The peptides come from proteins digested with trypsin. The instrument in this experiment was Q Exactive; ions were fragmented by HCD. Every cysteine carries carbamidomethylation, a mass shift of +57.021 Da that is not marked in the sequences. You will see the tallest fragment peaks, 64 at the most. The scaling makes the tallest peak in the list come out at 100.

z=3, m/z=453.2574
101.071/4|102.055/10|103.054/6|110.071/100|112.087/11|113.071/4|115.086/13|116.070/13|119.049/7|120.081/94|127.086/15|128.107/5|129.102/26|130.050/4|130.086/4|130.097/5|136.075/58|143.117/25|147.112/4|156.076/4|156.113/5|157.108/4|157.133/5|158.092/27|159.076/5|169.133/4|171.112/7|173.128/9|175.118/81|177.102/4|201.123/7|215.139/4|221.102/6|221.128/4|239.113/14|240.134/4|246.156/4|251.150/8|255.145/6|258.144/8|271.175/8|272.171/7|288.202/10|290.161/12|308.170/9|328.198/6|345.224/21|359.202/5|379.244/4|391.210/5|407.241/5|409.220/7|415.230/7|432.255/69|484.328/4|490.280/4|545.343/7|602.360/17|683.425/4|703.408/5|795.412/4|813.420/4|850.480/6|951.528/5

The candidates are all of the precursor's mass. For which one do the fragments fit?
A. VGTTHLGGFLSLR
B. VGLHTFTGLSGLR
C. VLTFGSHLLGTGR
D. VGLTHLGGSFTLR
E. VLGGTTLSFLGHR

Option B. Matched b and y ions: 3 for A, 11 for B, 1 for C, 3 for D and 2 for E.

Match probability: 0.99
Peak identities: 110.071 immonium H, 120.081 immonium F, 175.118 y1+, 432.255 y4+, 158.092 y1-NH3+, 129.102 a2+, 143.117 internal GL-CO, 345.224 y3+, 602.360 y6+, 239.113 internal HT, 112.087 immonium R-NH3, 288.202 y2+, 173.128 internal LS-CO, 308.170 internal GLH, 271.175 y2-NH3+, 251.150 internal LH, 258.144 internal GLS, 415.230 y4-NH3+, 409.220 internal GLHT, 171.112 internal GL, 201.123 internal LS, 545.343 y5+, 221.102 internal HT-H2O, 328.198 y3-NH3+, 850.480 y8+, 703.408 y7+, 951.528 y9+, 159.076 internal TG, 407.241 b4+, 379.244 a4+, 795.412 b8-H2O+, 813.420 b8+, 490.280 b5-H2O+, 240.134 internal GLS-H2O, 157.108 y1-H2O+